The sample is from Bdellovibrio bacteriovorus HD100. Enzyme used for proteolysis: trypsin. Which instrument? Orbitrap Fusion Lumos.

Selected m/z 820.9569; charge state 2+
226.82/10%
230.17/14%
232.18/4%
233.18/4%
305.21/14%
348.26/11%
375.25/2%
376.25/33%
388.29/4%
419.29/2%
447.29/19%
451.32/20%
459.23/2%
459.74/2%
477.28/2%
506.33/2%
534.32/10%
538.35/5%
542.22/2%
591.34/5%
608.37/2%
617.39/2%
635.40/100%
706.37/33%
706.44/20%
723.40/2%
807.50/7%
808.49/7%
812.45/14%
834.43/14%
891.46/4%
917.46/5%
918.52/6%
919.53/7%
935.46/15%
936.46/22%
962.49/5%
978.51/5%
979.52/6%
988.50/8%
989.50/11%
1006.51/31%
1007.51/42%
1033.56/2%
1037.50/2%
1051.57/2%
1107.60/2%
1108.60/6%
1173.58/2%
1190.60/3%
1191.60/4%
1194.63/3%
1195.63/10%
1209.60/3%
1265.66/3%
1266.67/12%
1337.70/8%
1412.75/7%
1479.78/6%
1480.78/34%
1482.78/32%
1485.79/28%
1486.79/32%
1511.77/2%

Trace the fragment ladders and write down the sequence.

For precursor m/z 820.9569 and charge 2+: neutral mass 1639.899 Da.

y series, reading in from the C-terminus, initial value water plus a proton (19.018):
y1 451.32: +432.30 = K(+304.21)
y2 538.35: +87.03 = S
y3 635.40: +97.05 = P
y4 706.44: +71.04 = A
y ion 1107.60: +401.16 = an unassigned stretch
y ion 1194.63: +87.03 = S
y ion 1265.66: +71.03 = A
Delta (MH+ - last y): 375.25 = A with the terminal +304.21

For the b series, read from the N-terminus and start from a proton (1.007):
b1 376.25: +375.24 = A with the terminal +304.21
b2 447.29: +71.04 = A
b3 534.32: +87.03 = S
b4 591.34: +57.02 = G
b5 706.37: +115.03 = D
b6 834.43: +128.06 = Q
b8 1006.51: +172.08 = a gap that may be A + T (this step gives no order)
b10 1190.60: +184.09 = a gap that may be P + S (this step gives no order)
Mass difference, last b ion to MH+ minus H2O: 432.30 = K(+304.21)

Between the cleavages of b 834.43 and y 706.44, by the precursor mass: 101.04 = T

The peptide comes out as [+304.2071]-AASGDQTAPSK[+304.2071], calculated mass 1639.903 Da.

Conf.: almost certain
Explained peaks: 451.32 = y(1) +K[+304.2071], 538.35 = y(2) +S, 635.40 = y(3) +P, 706.44 = y(4) +A, 1107.60 = y(8), 1194.63 = y(9) +S, 1265.66 = y(10) +A, 376.25 = b(1) +[+304.2071]-A, 447.29 = b(2) +A, 534.32 = b(3) +S, 591.34 = b(4) +G, 706.37 = b(5) +D, 834.43 = b(6) +Q, 1006.51 = b(8) +TA, 1190.60 = b(10) +PS, 617.39 = y(3)-18, 918.52 = y(6)-17, 917.46 = b(7)-18, 988.50 = b(8)-18, 348.26 = a(1), 419.29 = a(2), 506.33 = a(3), 978.51 = a(8), 812.45 = precursor-17^2+, 305.21 = cleaved tag, 979.52 = a(8) M+1